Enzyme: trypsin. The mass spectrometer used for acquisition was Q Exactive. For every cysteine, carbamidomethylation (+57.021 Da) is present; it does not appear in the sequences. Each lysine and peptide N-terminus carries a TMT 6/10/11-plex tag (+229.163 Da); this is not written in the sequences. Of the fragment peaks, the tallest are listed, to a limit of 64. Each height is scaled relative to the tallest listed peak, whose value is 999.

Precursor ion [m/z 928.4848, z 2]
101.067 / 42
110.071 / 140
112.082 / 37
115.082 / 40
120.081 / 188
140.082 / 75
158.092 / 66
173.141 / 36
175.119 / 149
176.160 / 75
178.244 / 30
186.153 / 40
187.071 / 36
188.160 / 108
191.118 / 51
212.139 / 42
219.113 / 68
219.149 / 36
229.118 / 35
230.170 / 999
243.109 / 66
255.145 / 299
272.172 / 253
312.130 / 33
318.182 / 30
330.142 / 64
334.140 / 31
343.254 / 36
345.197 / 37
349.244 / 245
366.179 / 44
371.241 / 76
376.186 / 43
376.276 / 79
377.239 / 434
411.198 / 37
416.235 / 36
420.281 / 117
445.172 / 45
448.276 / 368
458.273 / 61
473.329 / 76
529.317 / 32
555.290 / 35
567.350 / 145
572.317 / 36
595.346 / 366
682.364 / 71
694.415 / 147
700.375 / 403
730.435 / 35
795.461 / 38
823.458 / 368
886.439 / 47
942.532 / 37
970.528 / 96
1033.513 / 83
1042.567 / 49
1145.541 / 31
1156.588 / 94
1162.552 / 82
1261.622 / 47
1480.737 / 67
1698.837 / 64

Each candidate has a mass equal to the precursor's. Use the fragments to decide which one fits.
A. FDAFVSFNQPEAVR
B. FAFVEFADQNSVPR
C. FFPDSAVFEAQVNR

Which one? B, FAFVEFADQNSVPR. In terms of matched b and y ions, the counts are 2 for A, 17 for B and 2 for C.

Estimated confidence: near certain, 99%
Identified fragments: 175.12 [y1]; 272.17 [y2]; 371.24 [y3]; 458.27 [y4]; 572.32 [y5]; 700.38 [y6]; 886.44 [y8]; 1033.51 [y9]; 1162.55 [y10]; 1261.62 [y11]; 377.24 [b1]; 448.28 [b2]; 595.35 [b3]; 694.42 [b4]; 823.46 [b5]; 970.53 [b6]; 1156.59 [b8]; 158.09 [y1-NH3]; 255.15 [y2-NH3]; 555.29 [y5-NH3]; 682.36 [y6-H2O]; 349.24 [a1]; 420.28 [a2]; 567.35 [a3]; 795.46 [a5]; 942.53 [a6]; 187.07 [int AD]; 191.12 [int AF-CO]; 219.11 [int AF]; 229.12 [int VE]; 243.11 [int QN]; 312.13 [int QNS-H2O]; 318.18 [int AFV]; 330.14 [int QNS]; 334.14 [int FAD]; 376.19 [int FVE]; 445.17 [int DQNS]; 120.08 [imm(F)]; 230.17 [intact tag]